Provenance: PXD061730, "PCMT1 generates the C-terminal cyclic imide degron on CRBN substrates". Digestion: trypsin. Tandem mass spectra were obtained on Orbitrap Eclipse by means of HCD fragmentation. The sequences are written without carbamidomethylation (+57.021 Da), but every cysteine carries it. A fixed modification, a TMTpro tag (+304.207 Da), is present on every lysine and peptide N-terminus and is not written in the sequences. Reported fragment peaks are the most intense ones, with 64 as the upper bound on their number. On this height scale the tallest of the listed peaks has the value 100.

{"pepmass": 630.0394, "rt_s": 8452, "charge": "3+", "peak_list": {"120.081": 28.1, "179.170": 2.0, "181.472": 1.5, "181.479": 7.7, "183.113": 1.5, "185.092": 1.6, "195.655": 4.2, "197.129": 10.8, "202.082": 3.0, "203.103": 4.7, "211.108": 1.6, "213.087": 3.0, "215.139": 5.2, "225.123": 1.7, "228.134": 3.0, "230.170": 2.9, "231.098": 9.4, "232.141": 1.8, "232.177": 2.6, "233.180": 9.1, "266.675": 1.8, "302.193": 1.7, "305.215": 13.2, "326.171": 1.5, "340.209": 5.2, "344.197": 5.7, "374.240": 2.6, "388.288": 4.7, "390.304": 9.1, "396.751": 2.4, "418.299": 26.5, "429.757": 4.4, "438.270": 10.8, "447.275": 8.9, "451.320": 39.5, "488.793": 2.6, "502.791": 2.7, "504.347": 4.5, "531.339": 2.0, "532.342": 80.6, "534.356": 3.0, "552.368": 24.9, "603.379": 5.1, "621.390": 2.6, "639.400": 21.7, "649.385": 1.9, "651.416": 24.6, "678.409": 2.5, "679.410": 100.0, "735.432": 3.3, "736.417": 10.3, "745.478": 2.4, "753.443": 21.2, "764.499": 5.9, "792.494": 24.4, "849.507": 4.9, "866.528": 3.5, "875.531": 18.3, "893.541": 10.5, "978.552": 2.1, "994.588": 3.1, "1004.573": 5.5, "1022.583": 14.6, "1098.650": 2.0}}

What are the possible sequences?
INFLTELNSTK, near certain, 99%

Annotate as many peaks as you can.
451.320: y1, 552.368: y2, 639.400: y3, 753.443: y4, 866.528: y5, 418.299: b1, 532.342: b2, 679.410: b3, 792.494: b4, 893.541: b5, 1022.583: b6, 534.356: y2-H2O, 621.390: y3-H2O, 735.432: y4-H2O, 736.417: y4-NH3, 849.507: y5-NH3, 978.552: y6-NH3, 875.531: b5-H2O, 1004.573: b6-H2O, 390.304: a1, 504.347: a2, 651.416: a3, 764.499: a4, 994.588: a6, 197.129: LT-H2O internal, 202.082: NS internal, 203.103: TE-CO internal, 213.087: TE-H2O internal, 215.139: LT internal, 228.134: LN internal, 231.098: TE internal, 120.081: Imm-F, 305.215: tag ion

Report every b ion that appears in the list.
b1, b2, b3, b4, b5 and b6.

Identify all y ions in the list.
y1, y2, y3, y4 and y5.

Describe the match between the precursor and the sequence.
A theoretical m/z of 630.0394 puts the error at +0.1 ppm.

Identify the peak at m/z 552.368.
The peak at m/z 552.368 is the ion y2, which here means the last 2 residues (TK), charge 1+.